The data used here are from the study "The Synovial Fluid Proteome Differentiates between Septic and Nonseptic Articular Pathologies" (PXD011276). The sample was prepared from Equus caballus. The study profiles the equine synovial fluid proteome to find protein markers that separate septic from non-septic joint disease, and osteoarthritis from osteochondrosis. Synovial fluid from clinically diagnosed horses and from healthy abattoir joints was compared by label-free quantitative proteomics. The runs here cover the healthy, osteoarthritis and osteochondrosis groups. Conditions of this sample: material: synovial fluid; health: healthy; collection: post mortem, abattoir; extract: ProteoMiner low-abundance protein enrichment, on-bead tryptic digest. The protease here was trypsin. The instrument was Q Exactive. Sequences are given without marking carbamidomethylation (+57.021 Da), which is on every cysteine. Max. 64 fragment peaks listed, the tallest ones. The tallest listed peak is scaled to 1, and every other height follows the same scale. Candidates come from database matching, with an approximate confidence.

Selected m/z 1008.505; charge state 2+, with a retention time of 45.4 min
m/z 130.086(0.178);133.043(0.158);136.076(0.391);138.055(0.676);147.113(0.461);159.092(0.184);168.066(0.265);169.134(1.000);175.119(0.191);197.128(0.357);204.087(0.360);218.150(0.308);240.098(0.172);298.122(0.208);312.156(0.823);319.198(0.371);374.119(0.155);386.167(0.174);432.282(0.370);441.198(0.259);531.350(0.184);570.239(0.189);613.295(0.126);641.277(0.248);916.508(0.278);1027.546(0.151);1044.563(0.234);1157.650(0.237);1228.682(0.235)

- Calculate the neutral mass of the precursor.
  Evaluating 2 × (m/z − 1.00728) gives 2014.995 Da.

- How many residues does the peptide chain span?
  The peptide is 18 residues long.

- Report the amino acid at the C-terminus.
  Residue: lysine (K).

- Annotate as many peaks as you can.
  130.086 [y1-NH3] | 147.113 [y1] | 218.150 [y2] | 298.122 [b3-H2O] | 312.156 [internal PVD] | 319.198 [y3] | 374.119 [internal DEE] | 386.167 [internal QEQ] | 432.282 [y4] | 441.198 [internal PVDE] | 531.350 [y5] | 570.239 [internal PVDEE] | 641.277 [internal PVDEEA] | 916.508 [y8] | 1027.546 [y9-NH3] | 1044.563 [y9] | 1157.650 [y10] | 1228.682 [y11]

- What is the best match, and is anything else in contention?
  MSPVDEEALQEQQVLTAK
How sure: 0.99